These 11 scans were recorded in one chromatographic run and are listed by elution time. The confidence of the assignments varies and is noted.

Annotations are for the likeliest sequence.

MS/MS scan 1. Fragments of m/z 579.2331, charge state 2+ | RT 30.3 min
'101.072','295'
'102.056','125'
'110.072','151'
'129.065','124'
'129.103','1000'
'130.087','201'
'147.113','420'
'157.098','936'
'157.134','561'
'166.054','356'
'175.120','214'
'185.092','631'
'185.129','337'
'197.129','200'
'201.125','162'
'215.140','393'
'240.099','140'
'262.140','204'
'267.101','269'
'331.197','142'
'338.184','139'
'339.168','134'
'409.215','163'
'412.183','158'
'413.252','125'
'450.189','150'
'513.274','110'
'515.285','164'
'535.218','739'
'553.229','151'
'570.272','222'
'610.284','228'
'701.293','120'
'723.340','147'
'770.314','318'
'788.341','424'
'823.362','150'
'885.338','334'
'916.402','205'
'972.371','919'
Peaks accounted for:
m/z 147.113: y1
m/z 262.140: y2
m/z 610.284: y5
m/z 770.314: y6
m/z 885.338: y7
m/z 972.371: y8
m/z 535.218: y9++
m/z 185.092: b2
m/z 129.103: y1-H2O
m/z 130.087: y1-NH3
m/z 157.098: a2
Shortlist:
  SPSDC[Carbamidomethyl]SNFDK with an M+1 precursor 0.99
Intensity explained: 50%
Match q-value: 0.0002
Taxon: Gallus gallus

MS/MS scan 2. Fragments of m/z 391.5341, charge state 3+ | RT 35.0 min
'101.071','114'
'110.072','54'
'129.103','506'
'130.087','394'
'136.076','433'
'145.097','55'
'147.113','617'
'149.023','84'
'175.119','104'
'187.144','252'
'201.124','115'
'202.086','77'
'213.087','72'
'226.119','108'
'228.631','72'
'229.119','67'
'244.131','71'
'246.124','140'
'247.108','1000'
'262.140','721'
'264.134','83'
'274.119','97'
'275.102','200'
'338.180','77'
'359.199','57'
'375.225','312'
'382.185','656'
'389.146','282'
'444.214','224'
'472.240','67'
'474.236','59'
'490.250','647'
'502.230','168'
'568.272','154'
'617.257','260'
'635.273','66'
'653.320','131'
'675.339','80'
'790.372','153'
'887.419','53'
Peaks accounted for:
m/z 175.119: y1
m/z 675.339: y5
m/z 338.180: y5++
m/z 790.372: y6
m/z 887.419: y7
m/z 444.214: y7++
m/z 145.097: a2
Shortlist:
  ATLPDADK[Carbamidomethyl]ER 0.35
  none of these 0.65

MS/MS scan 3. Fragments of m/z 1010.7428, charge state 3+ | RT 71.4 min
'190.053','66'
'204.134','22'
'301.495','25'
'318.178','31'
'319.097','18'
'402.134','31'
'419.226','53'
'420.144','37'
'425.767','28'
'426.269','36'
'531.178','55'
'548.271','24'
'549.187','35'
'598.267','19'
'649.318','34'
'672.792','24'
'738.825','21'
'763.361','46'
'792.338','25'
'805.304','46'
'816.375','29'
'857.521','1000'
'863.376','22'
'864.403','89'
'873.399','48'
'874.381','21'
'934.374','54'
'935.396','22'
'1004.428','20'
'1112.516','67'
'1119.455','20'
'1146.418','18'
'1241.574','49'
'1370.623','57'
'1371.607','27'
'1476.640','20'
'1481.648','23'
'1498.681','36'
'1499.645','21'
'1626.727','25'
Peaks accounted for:
m/z 792.338: y7
m/z 863.376: y8
m/z 1476.640: y15
m/z 738.825: y15++
m/z 1119.455: y22-NH3++
Shortlist:
  AEQ[Deamidated]C[Carbamidomethyl]VSVSEC[Carbamidomethyl]ASDEPGDSSVAAGDQSEEK with an M+1 precursor 0.45
  AEQC[Carbamidomethyl]VSVSEC[Carbamidomethyl]ASDEPGDSSVAAGDQSEEK with an M+2 precursor 0.15
  none of these 0.40

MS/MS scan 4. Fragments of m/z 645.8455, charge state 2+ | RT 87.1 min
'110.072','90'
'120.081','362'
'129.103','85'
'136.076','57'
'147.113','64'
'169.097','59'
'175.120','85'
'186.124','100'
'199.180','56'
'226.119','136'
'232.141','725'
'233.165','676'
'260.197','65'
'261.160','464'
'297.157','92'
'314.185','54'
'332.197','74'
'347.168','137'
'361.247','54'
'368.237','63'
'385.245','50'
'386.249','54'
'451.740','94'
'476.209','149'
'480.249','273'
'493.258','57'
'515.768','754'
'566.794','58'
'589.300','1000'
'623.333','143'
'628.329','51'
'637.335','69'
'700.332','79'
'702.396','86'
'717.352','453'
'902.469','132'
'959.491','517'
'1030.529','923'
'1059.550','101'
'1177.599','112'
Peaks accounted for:
m/z 175.120: y1
m/z 232.141: y2
m/z 347.168: y3
m/z 476.209: y4
m/z 589.300: y5
m/z 717.352: y6
m/z 902.469: y8
m/z 451.740: y8++
m/z 1030.529: y9
m/z 515.768: y9++
m/z 1177.599: y10
m/z 261.160: b2
m/z 702.396: b6
m/z 1059.550: b9
m/z 700.332: y6-NH3
m/z 233.165: a2
m/z 637.335: precursor-NH3++
m/z 186.124: int. GK
m/z 314.185: int. QGK
m/z 120.081: imm. F
Shortlist:
  IFQGKQLEDGR 0.99
Intensity explained: 76%
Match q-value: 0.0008
Taxon: Triticum aestivum

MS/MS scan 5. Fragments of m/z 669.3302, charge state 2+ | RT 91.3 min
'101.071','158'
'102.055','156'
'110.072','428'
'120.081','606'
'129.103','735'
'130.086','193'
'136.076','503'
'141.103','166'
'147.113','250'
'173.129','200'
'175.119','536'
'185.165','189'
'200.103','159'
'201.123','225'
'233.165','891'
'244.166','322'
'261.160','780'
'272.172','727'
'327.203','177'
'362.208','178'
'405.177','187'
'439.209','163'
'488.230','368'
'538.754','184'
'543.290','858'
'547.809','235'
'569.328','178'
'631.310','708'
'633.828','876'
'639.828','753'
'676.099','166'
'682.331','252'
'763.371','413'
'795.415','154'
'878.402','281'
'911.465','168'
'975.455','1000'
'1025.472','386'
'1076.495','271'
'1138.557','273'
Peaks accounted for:
m/z 175.119: y1
m/z 272.172: y2
m/z 543.290: y5
m/z 763.371: y7
m/z 878.402: y8
m/z 975.455: y9
m/z 488.230: y9++
m/z 1076.495: y10
m/z 538.754: y10++
m/z 261.160: b2
m/z 362.208: b3
m/z 631.310: b6
m/z 233.165: a2
m/z 405.177: int. GYPS
m/z 120.081: imm. F
m/z 136.076: imm. Y
Shortlist:
  FLTPDGYPSSPR with an M+1 precursor 0.99
Intensity explained: 55%
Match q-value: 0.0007
Taxon: Gallus gallus

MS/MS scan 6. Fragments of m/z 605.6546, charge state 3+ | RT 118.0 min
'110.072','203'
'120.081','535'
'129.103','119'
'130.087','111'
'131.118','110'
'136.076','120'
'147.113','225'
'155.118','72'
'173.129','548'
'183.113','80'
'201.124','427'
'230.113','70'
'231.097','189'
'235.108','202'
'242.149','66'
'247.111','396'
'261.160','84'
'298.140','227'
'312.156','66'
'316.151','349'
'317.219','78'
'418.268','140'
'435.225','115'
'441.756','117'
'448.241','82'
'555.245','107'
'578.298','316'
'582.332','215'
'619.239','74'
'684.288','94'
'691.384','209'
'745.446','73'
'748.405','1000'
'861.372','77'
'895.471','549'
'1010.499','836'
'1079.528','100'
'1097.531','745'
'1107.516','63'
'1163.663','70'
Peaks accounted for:
m/z 147.113: y1
m/z 1163.663: y11
m/z 582.332: y11++
m/z 129.103: y1-H2O
m/z 130.087: y1-NH3
m/z 110.072: imm. H
m/z 136.076: imm. Y
Shortlist:
  C[Carbamidomethyl]IYTIPAHQNLVTGVK with an M+1 precursor 0.25
  none of these 0.75

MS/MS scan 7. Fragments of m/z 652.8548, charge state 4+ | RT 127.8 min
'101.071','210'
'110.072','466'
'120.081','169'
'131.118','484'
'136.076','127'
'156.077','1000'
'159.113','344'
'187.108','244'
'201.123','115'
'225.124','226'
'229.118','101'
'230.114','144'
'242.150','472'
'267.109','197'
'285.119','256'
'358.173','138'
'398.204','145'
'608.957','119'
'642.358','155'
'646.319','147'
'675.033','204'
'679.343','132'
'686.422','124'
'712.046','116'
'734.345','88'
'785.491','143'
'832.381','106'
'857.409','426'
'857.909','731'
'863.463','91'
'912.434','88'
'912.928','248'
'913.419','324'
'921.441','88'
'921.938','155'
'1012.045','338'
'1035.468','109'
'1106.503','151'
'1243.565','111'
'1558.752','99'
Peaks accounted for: no ion series assigned
Shortlist: unidentified

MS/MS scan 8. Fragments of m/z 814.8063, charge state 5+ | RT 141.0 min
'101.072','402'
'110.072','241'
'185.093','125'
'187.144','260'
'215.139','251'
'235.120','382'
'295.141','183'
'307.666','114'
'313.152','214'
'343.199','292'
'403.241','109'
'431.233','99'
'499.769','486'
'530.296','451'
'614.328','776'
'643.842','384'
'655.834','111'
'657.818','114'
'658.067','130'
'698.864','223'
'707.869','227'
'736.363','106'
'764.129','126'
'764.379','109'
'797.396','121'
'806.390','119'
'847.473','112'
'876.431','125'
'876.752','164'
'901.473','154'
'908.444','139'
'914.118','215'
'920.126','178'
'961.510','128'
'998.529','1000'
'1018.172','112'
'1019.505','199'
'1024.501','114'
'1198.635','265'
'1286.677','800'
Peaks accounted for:
m/z 614.328: y5
m/z 307.666: y5++
m/z 901.473: y8
m/z 998.529: y9
m/z 499.769: y9++
m/z 655.834: y12++
m/z 235.120: b2
m/z 920.126: b27+++
m/z 295.141: int. PSQ-H2O
m/z 313.152: int. PSQ
m/z 101.072: imm. Q
m/z 110.072: imm. H
Shortlist:
  HPSLVGGGHPEDGLSSTPSMLHNHVTLPSQPSSLPDLNR with an M+2 precursor 0.55
  none of these 0.45

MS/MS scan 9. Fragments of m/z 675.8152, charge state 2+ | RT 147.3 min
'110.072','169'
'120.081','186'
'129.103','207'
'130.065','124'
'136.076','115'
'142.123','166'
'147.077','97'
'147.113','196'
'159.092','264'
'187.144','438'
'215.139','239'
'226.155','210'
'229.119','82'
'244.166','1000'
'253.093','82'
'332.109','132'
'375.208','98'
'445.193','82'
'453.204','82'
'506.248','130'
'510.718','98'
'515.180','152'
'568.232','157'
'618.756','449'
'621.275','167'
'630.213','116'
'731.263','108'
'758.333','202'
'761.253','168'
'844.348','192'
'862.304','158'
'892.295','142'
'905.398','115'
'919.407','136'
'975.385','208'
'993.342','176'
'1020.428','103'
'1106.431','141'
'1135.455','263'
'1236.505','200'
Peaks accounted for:
m/z 253.093: b2
m/z 919.407: b7
m/z 229.119: y2-NH3
m/z 110.072: imm. H
m/z 159.092: imm. W
Shortlist:
  HDHLTWEWNL 0.45
  none of these 0.55

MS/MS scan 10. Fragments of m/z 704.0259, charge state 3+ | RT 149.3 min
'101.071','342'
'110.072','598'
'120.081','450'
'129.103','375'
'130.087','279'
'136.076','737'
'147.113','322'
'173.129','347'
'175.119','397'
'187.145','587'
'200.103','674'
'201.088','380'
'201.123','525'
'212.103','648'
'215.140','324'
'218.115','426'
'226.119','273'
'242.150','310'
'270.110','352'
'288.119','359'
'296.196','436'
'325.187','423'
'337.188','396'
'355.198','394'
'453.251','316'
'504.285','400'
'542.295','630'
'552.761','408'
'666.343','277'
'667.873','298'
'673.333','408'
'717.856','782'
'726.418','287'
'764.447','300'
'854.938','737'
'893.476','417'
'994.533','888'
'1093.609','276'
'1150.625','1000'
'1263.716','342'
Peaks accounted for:
m/z 175.119: y1
m/z 764.447: y6
m/z 893.476: y7
m/z 994.533: y8
m/z 1093.609: y9
m/z 1150.625: y10
m/z 1263.716: y11
m/z 667.873: y12++
m/z 854.938: y16++
m/z 288.119: b3
m/z 270.110: b3-H2O
m/z 242.150: int. ALG
m/z 101.071: imm. Q
m/z 120.081: imm. F
Shortlist:
  EGTIGDMAALGVTESFQVKR with an M+1 precursor 0.99
Intensity explained: 36%
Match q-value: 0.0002
Taxon: Gallus gallus

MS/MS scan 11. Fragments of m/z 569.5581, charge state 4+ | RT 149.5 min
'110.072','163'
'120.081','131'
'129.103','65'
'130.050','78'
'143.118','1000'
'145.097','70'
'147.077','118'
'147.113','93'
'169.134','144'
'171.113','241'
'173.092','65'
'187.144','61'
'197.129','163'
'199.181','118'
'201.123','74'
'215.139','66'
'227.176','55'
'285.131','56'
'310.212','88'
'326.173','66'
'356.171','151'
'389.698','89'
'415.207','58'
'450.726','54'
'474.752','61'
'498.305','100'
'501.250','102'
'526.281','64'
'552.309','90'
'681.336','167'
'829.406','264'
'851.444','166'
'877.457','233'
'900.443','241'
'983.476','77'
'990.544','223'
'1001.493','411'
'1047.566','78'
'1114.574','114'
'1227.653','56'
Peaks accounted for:
m/z 147.113: y1
m/z 498.305: y4
m/z 829.406: y7
m/z 415.207: y7++
m/z 900.443: y8
m/z 450.726: y8++
m/z 1001.493: y9
m/z 501.250: y9++
m/z 1114.574: y10
m/z 1227.653: y11
m/z 171.113: b2
m/z 526.281: b5
m/z 851.444: b8
m/z 474.752: b9++
m/z 1047.566: b10
m/z 129.103: y1-H2O
m/z 983.476: y9-H2O
m/z 143.118: a2
m/z 145.097: int. TA-CO
m/z 169.134: int. PV-CO
m/z 173.092: int. TA
m/z 187.144: int. IT-CO
m/z 197.129: int. PV
m/z 199.181: int. LI-CO
m/z 215.139: int. IT
m/z 227.176: int. LI
m/z 310.212: int. PVL
m/z 326.173: int. PVE
m/z 356.171: int. AFH
m/z 110.072: imm. H
m/z 120.081: imm. F
Shortlist:
  GLAFHPVEPVLITASEDHTLK with an M+1 precursor 0.99
Intensity explained: 80%
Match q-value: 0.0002

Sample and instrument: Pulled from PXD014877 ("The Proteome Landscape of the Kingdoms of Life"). Sample details: organism: Gallus gallus; fraction: high-pH fraction 7. Digestion protease: trypsin. Instrument = Q Exactive; fragmentation = HCD.